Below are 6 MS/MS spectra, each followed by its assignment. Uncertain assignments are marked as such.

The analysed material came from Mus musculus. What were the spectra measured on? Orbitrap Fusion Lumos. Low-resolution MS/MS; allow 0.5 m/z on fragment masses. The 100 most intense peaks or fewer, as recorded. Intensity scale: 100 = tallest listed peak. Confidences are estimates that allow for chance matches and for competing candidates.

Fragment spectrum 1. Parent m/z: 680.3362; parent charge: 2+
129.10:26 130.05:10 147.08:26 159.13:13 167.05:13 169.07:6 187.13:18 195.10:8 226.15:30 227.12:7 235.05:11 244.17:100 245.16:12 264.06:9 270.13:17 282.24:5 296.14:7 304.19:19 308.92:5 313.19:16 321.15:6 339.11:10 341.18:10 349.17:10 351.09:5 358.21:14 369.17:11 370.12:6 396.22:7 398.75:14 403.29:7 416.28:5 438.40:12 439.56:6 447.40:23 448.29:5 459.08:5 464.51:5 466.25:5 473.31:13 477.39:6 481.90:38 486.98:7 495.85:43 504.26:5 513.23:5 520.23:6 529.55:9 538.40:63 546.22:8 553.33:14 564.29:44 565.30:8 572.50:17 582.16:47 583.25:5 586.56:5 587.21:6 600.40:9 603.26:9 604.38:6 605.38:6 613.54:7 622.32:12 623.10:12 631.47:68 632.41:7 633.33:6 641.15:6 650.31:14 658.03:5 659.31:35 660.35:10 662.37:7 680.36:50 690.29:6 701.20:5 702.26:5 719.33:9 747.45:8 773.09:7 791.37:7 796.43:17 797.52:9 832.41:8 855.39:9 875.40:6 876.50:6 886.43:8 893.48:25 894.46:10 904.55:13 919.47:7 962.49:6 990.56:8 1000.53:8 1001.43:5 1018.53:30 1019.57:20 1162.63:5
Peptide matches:
* VSLS[+79.9663]PHSTLNPK [near certain]
Precursor neutral mass: 1358.658 Da
Identified fragments: 147.08 (y1), 244.17 (y2), 358.21 (y3), 659.31 (y6), 796.43 (y7), 398.75 (y7^2), 893.48 (y8), 447.40 (y8^2), 187.13 (b2), 564.29 (b5), 701.20 (b6), 129.10 (y1-H2O), 226.15 (y2-H2O), 341.18 (y3-NH3), 875.40 (y8-H2O), 876.50 (y8-NH3), 962.49 (y9-H3PO4), 481.90 (y9-H3PO4^2), 538.40 (y10-H3PO4^2), 1162.63 (y11-H3PO4), 582.16 (y11-H3PO4^2), 169.07 (b2-H2O), 282.24 (b3-H2O), 369.17 (b4-H3PO4), 466.25 (b5-H3PO4), 546.22 (b5-H2O), 603.26 (b6-H3PO4), 690.29 (b7-H3PO4), 791.37 (b8-H3PO4), 396.22 (b8-H3PO4^2), 904.55 (b9-H3PO4), 1018.53 (b10-H3PO4), 159.13 (a2), 631.47 (precursor-H3PO4^2), 565.30 (b5+i), 660.35 (y6+i), 797.52 (y7+i), 894.46 (y8+i), 1019.57 (b10-H3PO4+i)

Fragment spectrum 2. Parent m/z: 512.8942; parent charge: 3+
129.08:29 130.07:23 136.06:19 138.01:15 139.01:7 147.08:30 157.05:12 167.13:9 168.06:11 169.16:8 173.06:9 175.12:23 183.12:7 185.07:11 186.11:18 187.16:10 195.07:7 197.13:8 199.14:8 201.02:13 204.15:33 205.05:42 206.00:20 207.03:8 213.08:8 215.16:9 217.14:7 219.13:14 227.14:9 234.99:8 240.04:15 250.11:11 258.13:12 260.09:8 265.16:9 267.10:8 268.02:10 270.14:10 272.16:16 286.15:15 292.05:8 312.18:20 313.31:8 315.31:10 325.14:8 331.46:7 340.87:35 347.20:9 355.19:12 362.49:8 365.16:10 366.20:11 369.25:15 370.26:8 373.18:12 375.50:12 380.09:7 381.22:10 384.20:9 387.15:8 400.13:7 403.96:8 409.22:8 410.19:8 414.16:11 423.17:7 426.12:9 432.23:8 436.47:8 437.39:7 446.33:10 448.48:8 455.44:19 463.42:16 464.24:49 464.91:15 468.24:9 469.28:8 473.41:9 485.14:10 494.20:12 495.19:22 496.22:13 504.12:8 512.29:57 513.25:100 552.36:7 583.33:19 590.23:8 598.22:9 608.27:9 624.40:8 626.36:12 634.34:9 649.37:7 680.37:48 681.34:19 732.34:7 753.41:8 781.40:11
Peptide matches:
* SS[+79.9663]ESLSSVPSSPHR [long shot]
* SSESLSS[+79.9663]VPSSPHR [long shot]
* SSESLS[+79.9663]SVPSSPHR [long shot]
* S[+79.9663]SESLSSVPSSPHR [long shot]
Precursor neutral mass: 1535.661 Da
Identified fragments (first sequence): 175.12 (y1), 312.18 (y2), 409.22 (y3), 583.33 (y5), 680.37 (y6), 340.87 (y6^2), 384.20 (b3), 286.15 (b3-H3PO4), 373.18 (b4-H3PO4), 681.34 (y6+i)

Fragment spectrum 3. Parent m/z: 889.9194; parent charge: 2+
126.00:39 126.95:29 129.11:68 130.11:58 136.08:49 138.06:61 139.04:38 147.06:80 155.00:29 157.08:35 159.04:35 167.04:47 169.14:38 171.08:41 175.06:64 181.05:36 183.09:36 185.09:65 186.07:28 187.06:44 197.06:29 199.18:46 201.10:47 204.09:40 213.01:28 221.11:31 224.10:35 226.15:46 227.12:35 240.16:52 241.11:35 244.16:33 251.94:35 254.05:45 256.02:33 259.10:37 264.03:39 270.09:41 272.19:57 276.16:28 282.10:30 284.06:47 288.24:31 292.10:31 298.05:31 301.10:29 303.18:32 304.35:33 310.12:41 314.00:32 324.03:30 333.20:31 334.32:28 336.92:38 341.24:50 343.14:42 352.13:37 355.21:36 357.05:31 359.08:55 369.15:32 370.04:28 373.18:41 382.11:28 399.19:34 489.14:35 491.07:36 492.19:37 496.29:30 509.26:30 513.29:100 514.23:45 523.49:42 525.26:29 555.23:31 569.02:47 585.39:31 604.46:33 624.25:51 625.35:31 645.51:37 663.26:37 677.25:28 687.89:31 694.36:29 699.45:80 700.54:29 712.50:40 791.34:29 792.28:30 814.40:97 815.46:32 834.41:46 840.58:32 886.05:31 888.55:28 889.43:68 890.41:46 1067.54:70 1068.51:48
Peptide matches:
* TS[+79.9663]TAPSSPGVDSVPLQR [toss-up]
* T[+79.9663]STAPSSPGVDSVPLQR [long shot]
* TST[+79.9663]APSSPGVDSVPLQR [long shot]
* TSTAPSS[+79.9663]PGVDSVPLQR [long shot]
Precursor neutral mass: 1777.824 Da
Identified fragments (first sequence): 175.06 (y1), 303.18 (y2), 513.29 (y4), 699.45 (y6), 814.40 (y7), 1067.54 (y10), 370.04 (b3), 157.08 (y1-H2O), 525.26 (y10-H2O^2), 171.08 (b2-H3PO4), 272.19 (b3-H3PO4), 343.14 (b4-H3PO4), 791.34 (b8-H2O), 792.28 (b8-NH3), 514.23 (y4+i), 700.54 (y6+i), 815.46 (y7+i), 1068.51 (y10+i)

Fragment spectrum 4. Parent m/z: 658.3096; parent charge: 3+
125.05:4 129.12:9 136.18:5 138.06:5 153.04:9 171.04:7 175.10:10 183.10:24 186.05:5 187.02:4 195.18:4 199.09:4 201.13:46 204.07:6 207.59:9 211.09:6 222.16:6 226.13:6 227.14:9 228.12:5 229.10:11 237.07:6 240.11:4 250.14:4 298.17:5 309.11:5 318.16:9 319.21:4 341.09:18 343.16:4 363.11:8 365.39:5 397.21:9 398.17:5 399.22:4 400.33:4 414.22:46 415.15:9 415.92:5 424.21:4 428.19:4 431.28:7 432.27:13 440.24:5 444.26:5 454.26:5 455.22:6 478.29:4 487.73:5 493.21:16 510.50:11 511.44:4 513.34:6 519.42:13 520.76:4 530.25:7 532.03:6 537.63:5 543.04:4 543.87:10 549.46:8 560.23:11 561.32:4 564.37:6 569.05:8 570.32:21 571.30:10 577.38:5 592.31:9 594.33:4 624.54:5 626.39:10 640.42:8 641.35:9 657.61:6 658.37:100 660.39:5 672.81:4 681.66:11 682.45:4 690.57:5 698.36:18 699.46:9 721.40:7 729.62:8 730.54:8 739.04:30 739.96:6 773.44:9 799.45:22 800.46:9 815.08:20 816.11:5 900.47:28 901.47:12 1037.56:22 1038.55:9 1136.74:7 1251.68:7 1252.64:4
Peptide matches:
* EVST[+79.9663]PQDVHTTQGVPAAR [likely]
* EVS[+79.9663]TPQDVHTTQGVPAAR [long shot]
Precursor neutral mass: 1971.907 Da
Identified fragments (first sequence): 175.10 (y1), 414.22 (y4), 513.34 (y5), 570.32 (y6), 698.36 (y7), 799.45 (y8), 900.47 (y9), 1037.56 (y10), 519.42 (y10^2), 569.05 (y11^2), 1251.68 (y12), 626.39 (y12^2), 690.57 (y13^2), 739.04 (y14^2), 493.21 (y14^3), 229.10 (b2), 397.21 (y4-NH3), 211.09 (b2-H2O), 298.17 (b3-H2O), 201.13 (a2), 415.15 (y4+i), 571.30 (y6+i), 699.46 (y7+i), 800.46 (y8+i), 901.47 (y9+i), 1038.55 (y10+i), 1252.64 (y12+i)

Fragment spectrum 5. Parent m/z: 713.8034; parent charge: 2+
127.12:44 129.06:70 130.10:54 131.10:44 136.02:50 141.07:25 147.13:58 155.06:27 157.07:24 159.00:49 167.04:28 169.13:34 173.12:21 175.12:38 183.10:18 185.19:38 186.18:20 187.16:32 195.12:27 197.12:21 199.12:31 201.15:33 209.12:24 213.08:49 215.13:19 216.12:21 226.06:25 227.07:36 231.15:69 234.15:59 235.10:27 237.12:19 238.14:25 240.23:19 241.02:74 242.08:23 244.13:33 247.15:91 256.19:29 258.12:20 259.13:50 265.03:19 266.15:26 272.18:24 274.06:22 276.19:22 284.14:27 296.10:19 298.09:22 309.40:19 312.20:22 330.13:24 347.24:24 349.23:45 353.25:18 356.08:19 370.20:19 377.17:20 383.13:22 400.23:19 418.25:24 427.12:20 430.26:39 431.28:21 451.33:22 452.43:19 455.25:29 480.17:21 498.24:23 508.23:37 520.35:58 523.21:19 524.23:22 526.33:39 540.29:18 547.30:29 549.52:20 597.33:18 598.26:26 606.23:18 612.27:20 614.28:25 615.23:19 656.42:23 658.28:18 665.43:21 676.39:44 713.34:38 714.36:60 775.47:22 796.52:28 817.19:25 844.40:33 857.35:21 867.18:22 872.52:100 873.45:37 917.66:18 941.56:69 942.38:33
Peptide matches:
* EEEPS[+79.9663]VEEALSK [near certain]
Precursor neutral mass: 1425.592 Da
Identified fragments: 147.13 (y1), 234.15 (y2), 347.24 (y3), 418.25 (y4), 547.30 (y5), 676.39 (y6), 775.47 (y7), 520.35 (y9^2), 259.13 (b2), 129.06 (y1-H2O), 216.12 (y2-H2O), 400.23 (y4-H2O), 844.40 (y8-H3PO4), 941.56 (y9-H3PO4), 241.02 (b2-H2O), 370.20 (b3-H2O), 231.15 (a2)

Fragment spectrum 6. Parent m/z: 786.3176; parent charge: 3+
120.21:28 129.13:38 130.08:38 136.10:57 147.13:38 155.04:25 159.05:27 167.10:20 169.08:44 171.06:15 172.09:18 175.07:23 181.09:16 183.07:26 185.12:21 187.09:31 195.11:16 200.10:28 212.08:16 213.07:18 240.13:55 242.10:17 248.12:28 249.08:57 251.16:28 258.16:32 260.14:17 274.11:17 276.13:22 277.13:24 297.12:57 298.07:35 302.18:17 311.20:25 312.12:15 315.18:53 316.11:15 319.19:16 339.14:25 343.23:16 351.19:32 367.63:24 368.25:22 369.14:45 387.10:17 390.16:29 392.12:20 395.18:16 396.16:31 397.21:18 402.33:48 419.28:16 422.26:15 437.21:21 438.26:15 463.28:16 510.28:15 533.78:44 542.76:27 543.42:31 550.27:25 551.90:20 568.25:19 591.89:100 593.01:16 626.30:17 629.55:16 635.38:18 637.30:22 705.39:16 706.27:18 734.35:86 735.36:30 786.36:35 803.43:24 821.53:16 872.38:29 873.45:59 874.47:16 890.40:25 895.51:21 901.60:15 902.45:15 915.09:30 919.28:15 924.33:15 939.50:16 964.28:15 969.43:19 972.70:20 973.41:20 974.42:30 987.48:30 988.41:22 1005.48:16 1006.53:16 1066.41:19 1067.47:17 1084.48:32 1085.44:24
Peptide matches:
* GSDYSWSYQTPPSS[+79.9663]PSSSNSR [very likely]
* GSDYSWSYQTPPS[+79.9663]SPSSSNSR [long shot]
Precursor neutral mass: 2355.931 Da
Identified fragments (first sequence): 175.07 (y1), 463.28 (y4), 550.27 (y5), 637.30 (y6), 734.35 (y7), 543.42 (y10^2), 591.89 (y11^2), 706.27 (y13^2), 924.33 (y16^2), 260.14 (b3), 510.28 (b5), 890.40 (y9-H3PO4), 987.48 (y10-H3PO4), 242.10 (b3-H2O), 803.43 (y8-H3PO4 or b14-H2O^2), 136.10 (immonium Y), 159.05 (immonium W), 735.36 (y7+i)